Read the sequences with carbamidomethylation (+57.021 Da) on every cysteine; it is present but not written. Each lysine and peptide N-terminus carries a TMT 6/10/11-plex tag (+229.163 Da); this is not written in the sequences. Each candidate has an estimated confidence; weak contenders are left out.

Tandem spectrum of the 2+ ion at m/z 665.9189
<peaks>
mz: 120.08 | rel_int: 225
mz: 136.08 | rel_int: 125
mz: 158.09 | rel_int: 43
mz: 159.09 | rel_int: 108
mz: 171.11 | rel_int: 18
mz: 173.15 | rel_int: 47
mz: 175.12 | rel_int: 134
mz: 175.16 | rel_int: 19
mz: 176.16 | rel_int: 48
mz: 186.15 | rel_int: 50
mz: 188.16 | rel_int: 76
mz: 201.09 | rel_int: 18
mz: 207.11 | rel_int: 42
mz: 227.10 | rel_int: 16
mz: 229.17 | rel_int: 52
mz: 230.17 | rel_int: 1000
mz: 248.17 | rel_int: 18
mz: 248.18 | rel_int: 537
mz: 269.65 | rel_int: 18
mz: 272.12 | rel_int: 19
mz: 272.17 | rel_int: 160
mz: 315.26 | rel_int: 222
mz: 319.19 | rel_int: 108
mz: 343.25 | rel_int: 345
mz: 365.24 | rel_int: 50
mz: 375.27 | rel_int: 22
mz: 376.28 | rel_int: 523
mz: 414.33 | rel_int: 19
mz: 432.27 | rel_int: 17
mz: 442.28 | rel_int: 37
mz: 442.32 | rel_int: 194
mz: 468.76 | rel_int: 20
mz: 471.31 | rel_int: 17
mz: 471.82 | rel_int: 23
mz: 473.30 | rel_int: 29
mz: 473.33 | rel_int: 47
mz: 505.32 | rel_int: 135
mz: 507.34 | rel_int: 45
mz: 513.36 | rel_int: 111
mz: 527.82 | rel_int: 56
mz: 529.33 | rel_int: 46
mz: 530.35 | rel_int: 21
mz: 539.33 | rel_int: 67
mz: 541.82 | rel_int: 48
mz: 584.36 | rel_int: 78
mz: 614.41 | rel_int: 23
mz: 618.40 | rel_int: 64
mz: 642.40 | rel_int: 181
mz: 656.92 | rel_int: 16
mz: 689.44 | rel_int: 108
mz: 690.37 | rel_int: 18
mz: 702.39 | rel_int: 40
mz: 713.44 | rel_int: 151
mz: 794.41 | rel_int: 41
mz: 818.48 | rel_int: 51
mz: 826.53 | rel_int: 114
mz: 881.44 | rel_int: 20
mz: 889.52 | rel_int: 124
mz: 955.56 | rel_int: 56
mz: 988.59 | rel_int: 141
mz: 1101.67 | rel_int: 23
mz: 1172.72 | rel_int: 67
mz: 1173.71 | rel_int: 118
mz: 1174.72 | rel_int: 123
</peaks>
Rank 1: IVAEAIEK
Est. probability: 99%
Molecular formula: C55[13C]8H109N11[15N]2O17 | Calculated mass: 1329.8273 Da | Precursor error: -3.1 ppm | Matched intensity: 55% | Cleavages seen: 7 of 7 | Source protein: A-kinase anchor protein 11 (AKAP11, Q9UKA4) | Taxon: Homo sapiens | Observed mass: 1329.823 Da | Order not shown by the fragments: none
Ion assignments:
<peaks>
mz: 120.08 | rel_int: 225 | annotation: unknown
mz: 136.08 | rel_int: 125 | annotation: unknown
mz: 158.09 | rel_int: 43 | annotation: unknown
mz: 159.09 | rel_int: 108 | annotation: unknown
mz: 171.11 | rel_int: 18 | annotation: unknown
mz: 173.15 | rel_int: 47 | annotation: unknown
mz: 175.12 | rel_int: 134 | annotation: unknown
mz: 175.16 | rel_int: 19 | annotation: unknown
mz: 176.16 | rel_int: 48 | annotation: unknown
mz: 186.15 | rel_int: 50 | annotation: unknown
mz: 188.16 | rel_int: 76 | annotation: unknown
mz: 201.09 | rel_int: 18 | annotation: unknown
mz: 207.11 | rel_int: 42 | annotation: unknown
mz: 227.10 | rel_int: 16 | annotation: unknown
mz: 229.17 | rel_int: 52 | annotation: unknown
mz: 230.17 | rel_int: 1000 | annotation: intact tag
mz: 248.17 | rel_int: 18 | annotation: unknown
mz: 248.18 | rel_int: 537 | annotation: unknown
mz: 269.65 | rel_int: 18 | annotation: unknown
mz: 272.12 | rel_int: 19 | annotation: int AEA
mz: 272.17 | rel_int: 160 | annotation: unknown
mz: 315.26 | rel_int: 222 | annotation: a1
mz: 319.19 | rel_int: 108 | annotation: unknown
mz: 343.25 | rel_int: 345 | annotation: b1
mz: 365.24 | rel_int: 50 | annotation: unknown
mz: 375.27 | rel_int: 22 | annotation: unknown
mz: 376.28 | rel_int: 523 | annotation: y1
mz: 414.33 | rel_int: 19 | annotation: a2
mz: 432.27 | rel_int: 17 | annotation: unknown
mz: 442.28 | rel_int: 37 | annotation: unknown
mz: 442.32 | rel_int: 194 | annotation: b2
mz: 468.76 | rel_int: 20 | annotation: unknown
mz: 471.31 | rel_int: 17 | annotation: unknown
mz: 471.82 | rel_int: 23 | annotation: unknown
mz: 473.30 | rel_int: 29 | annotation: unknown
mz: 473.33 | rel_int: 47 | annotation: unknown
mz: 505.32 | rel_int: 135 | annotation: y2
mz: 507.34 | rel_int: 45 | annotation: unknown
mz: 513.36 | rel_int: 111 | annotation: b3
mz: 527.82 | rel_int: 56 | annotation: unknown
mz: 529.33 | rel_int: 46 | annotation: unknown
mz: 530.35 | rel_int: 21 | annotation: unknown
mz: 539.33 | rel_int: 67 | annotation: unknown
mz: 541.82 | rel_int: 48 | annotation: unknown
mz: 584.36 | rel_int: 78 | annotation: unknown
mz: 614.41 | rel_int: 23 | annotation: a4
mz: 618.40 | rel_int: 64 | annotation: y3
mz: 642.40 | rel_int: 181 | annotation: b4
mz: 656.92 | rel_int: 16 | annotation: precursor-H2O²⁺
mz: 689.44 | rel_int: 108 | annotation: y4
mz: 690.37 | rel_int: 18 | annotation: unknown
mz: 702.39 | rel_int: 40 | annotation: unknown
mz: 713.44 | rel_int: 151 | annotation: b5
mz: 794.41 | rel_int: 41 | annotation: unknown
mz: 818.48 | rel_int: 51 | annotation: y5
mz: 826.53 | rel_int: 114 | annotation: b6
mz: 881.44 | rel_int: 20 | annotation: unknown
mz: 889.52 | rel_int: 124 | annotation: y6
mz: 955.56 | rel_int: 56 | annotation: b7
mz: 988.59 | rel_int: 141 | annotation: y7
mz: 1101.67 | rel_int: 23 | annotation: unknown
mz: 1172.72 | rel_int: 67 | annotation: unknown
mz: 1173.71 | rel_int: 118 | annotation: unknown
mz: 1174.72 | rel_int: 123 | annotation: unknown
</peaks>

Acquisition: Sampled organism(s): Homo sapiens. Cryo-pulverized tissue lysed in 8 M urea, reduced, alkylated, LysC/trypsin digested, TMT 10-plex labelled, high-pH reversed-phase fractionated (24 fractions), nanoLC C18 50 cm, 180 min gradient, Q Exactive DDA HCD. Conditions of this sample: material: lung tissue; clinical group: never-smoker lung adenocarcinoma without EGFR or ALK alteration; extract: tryptic peptides, high-pH reversed-phase fraction, global proteome; fraction: 21. Protein cleavage by trypsin. Which instrument and fragmentation? Q Exactive and HCD.